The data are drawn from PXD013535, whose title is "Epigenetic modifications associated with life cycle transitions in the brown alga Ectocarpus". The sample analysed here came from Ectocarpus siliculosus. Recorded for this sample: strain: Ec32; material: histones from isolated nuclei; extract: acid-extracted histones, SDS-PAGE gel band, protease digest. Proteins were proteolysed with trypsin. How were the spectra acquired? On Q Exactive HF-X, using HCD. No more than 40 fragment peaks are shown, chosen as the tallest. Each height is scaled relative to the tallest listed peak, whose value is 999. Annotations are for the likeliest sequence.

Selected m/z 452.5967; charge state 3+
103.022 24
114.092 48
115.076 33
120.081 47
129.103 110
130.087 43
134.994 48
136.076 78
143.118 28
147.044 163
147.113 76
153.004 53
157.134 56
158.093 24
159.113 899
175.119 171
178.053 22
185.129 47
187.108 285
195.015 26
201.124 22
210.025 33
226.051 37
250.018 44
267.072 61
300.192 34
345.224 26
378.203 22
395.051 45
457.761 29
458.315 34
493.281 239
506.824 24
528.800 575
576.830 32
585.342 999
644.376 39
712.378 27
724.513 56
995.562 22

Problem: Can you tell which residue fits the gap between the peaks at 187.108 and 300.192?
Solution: The distance between the peaks is 113.084, which fits the residue mass of leucine or isoleucine (L/I), 113.084.

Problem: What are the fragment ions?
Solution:
157.134	internal-LA-CO
158.093	y1-NH3
159.113	a2
175.119	y1
185.129	internal-LA
187.108	b2
300.192	b3
345.224	y3
457.761	y8++
493.281	y9++
528.800	y10++
576.830	y11-NH3++
585.342	y11++
644.376	y6

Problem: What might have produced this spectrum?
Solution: SVLAANRGEIAVR (prob. 99%)